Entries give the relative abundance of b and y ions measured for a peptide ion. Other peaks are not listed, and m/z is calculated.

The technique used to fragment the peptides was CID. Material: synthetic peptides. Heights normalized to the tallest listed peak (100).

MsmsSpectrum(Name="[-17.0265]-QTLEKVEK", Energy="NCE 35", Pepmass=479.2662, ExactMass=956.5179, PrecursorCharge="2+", m_z=np.array([147.11, 213.09, 252.16, 276.16, 292.16, 316.68, 326.17, 341.69, 373.23, 375.22, 406.21, 423.75, 455.21, 503.32, 583.31, 632.36, 682.38, 745.45, 811.42]), relInt=np.array([30, 6, 1, 43, 2, 3, 15, 7, 44, 75, 2, 9, 21, 100, 16, 63, 75, 11, 94]), assignment=["y1", "b2", "y4^2", "y2", "b5^2", "y5^2", "b3", "b6^2", "y6^2", "y3", "b7^2", "y7^2", "b4", "y4", "b5", "y5", "b6", "y6", "b7"])

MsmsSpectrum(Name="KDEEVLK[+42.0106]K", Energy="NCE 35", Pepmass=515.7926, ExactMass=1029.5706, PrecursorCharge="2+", m_z=np.array([147.11, 244.13, 301.15, 317.22, 357.69, 373.17, 430.30, 442.74, 451.75, 502.21, 529.37, 601.28, 658.41, 714.37, 787.46, 884.47, 902.48]), relInt=np.array([1, 8, 1, 21, 1, 5, 20, 4, 3, 8, 14, 9, 18, 18, 38, 35, 100]), assignment=["y1", "b2", "b5^2", "y2", "b6^2", "b3", "y3", "b7^2", "y7^2", "b4", "y4", "b5", "y5", "b6", "y6", "b7", "y7"])

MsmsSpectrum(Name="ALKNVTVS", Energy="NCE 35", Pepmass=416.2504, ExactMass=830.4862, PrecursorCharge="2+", m_z=np.array([185.13, 205.12, 214.14, 306.17, 313.22, 314.19, 324.19, 363.73, 380.73, 405.23, 519.28, 526.33, 627.38, 647.37, 726.45]), relInt=np.array([27, 29, 7, 22, 10, 8, 1, 92, 5, 3, 8, 36, 64, 78, 100]), assignment=["b2", "y2", "b4^2", "y3", "b3", "b6^2", "y6^2", "b7^2", "y7^2", "y4", "y5", "b5", "b6", "y6", "b7"])

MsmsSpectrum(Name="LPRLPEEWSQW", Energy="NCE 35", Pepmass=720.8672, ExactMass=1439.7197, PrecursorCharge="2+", m_z=np.array([205.10, 333.16, 353.72, 367.25, 418.24, 420.19, 480.33, 511.28, 554.79, 577.38, 606.27, 615.80, 618.82, 664.33, 706.42, 735.31, 835.47, 864.35, 961.41, 1021.55, 1074.49, 1108.58, 1230.59, 1236.64]), relInt=np.array([3, 6, 2, 7, 1, 4, 9, 4, 14, 3, 8, 4, 100, 25, 15, 2, 15, 8, 7, 21, 6, 16, 2, 23]), assignment=["y1", "y2", "b6^2", "b3", "b7^2", "y3", "b4", "b8^2", "b9^2", "b5", "y4", "y9^2", "b10^2", "y10^2", "b6", "y5", "b7", "y6", "y7", "b8", "y8", "b9", "y9", "b10"])

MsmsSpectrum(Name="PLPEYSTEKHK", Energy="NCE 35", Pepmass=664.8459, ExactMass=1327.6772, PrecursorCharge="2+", m_z=np.array([211.14, 284.17, 412.27, 446.73, 541.31, 559.78, 591.79, 600.30, 616.32, 642.36, 729.39, 892.45, 917.43, 1045.52, 1118.55, 1182.58]), relInt=np.array([2, 3, 3, 1, 2, 100, 2, 6, 4, 4, 3, 5, 2, 5, 18, 4]), assignment=["b2", "y2", "y3", "y7^2", "y4", "y9^2", "b10^2", "b5", "y10^2", "y5", "y6", "y7", "b8", "b9", "y9", "b10"])

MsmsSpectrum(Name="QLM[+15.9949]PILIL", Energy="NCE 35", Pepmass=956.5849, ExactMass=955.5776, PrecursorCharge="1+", m_z=np.array([358.27, 389.19, 471.35, 568.41, 599.32, 712.41, 715.44, 825.49]), relInt=np.array([3, 3, 6, 21, 11, 29, 6, 100]), assignment=["y3", "b3", "y4", "y5", "b5", "b6", "y6", "b7"])